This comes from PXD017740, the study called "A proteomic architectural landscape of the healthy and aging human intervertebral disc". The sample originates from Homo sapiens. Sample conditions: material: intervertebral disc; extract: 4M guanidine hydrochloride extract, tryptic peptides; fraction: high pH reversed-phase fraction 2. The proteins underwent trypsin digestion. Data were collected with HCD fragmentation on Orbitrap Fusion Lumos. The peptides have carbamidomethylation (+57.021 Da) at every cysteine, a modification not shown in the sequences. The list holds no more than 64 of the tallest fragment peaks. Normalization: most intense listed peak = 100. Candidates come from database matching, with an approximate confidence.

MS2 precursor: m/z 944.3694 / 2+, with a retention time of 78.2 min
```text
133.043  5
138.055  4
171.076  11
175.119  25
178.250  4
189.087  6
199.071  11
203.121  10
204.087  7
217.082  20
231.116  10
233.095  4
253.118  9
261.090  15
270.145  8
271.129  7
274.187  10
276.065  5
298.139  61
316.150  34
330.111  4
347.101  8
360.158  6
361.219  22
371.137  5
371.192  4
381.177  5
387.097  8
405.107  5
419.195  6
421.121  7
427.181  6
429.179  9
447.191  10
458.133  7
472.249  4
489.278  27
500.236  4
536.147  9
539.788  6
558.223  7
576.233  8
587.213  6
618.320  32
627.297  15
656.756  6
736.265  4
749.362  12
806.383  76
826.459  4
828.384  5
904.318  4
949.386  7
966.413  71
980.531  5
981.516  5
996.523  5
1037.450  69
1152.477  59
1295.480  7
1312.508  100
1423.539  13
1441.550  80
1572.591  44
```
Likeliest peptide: N[+0.9840]TVMECDACGMQ[+0.9840]QSVR
Confidence: firm, 98%
Theoretical neutral mass: 1886.7267 Da; Matched intensity: 87%; Bond coverage: 14 of 15; Protein: Cartilage oligomeric matrix protein (COMP, P49747); Observed mass: 1886.724 Da; Residues the ladder does not order: N1-T2
Assignments:
1312.51 y11
1441.55 y12
806.38 y7
966.41 y8
1037.45 y9
298.14 b3-H2O
1152.48 y10
1572.59 y13
316.15 b3
618.32 y5
489.28 y4
175.12 y1
361.22 y3
217.08 b2
261.09 int(ME)
1423.54 y12-H2O
749.36 y6
199.07 b2-H2O
447.19 b4
231.12 int(VM)
203.12 int(VM-CO)
274.19 y2
536.15 int(MECD)
429.18 b4-H2O
576.23 b5
347.10 int(CDA)
387.10 int(ECD-H2O)
421.12 int(MEC)
1295.48 y11-NH3
949.39 y8-NH3
558.22 b5-H2O
189.09 a2
419.20 a4
360.16 int(VME)
656.76 y11^2+
405.11 int(ECD)
276.07 int(CD)
133.04 C(cam) immonium
233.10 int(ME-CO)
904.32 b8-H2O
472.25 y4-NH3
736.27 b6